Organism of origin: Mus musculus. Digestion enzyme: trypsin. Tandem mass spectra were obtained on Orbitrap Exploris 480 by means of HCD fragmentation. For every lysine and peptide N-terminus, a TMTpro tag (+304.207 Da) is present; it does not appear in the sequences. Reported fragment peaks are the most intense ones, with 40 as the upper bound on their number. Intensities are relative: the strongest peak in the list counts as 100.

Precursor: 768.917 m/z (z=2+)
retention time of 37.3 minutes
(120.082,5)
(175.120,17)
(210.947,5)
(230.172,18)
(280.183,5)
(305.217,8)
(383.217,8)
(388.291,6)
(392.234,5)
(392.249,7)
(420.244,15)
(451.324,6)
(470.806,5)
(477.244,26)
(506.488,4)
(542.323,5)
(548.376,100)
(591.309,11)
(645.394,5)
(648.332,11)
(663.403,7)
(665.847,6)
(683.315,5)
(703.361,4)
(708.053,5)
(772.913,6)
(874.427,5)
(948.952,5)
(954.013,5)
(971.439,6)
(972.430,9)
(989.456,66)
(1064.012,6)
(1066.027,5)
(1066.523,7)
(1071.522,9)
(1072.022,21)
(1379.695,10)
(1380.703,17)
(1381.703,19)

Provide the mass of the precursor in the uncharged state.
Evaluating 2 × (m/z − 1.00728) gives 1535.819 Da.

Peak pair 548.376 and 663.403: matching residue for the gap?
Gap: 115.027 | Match: aspartate (D) | Residue mass: 115.027

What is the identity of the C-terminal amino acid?
K, lysine.

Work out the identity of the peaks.
m/z 451.324: y1 +K
m/z 548.376: y2 +P
m/z 663.403: y3 +D
m/z 420.244: b1 +D
m/z 591.309: b3 +GN
m/z 648.332: b4 +G
m/z 874.427: b6 +PE
m/z 989.456: b7 +D
m/z 645.394: y3-H2O
m/z 971.439: b7-H2O
m/z 972.430: b7-NH3
m/z 392.249: a1
m/z 305.217: tag ion

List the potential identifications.
1. DGNGPEDPK (0.99)

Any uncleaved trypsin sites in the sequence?
No.

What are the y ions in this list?
y1, y2 and y3.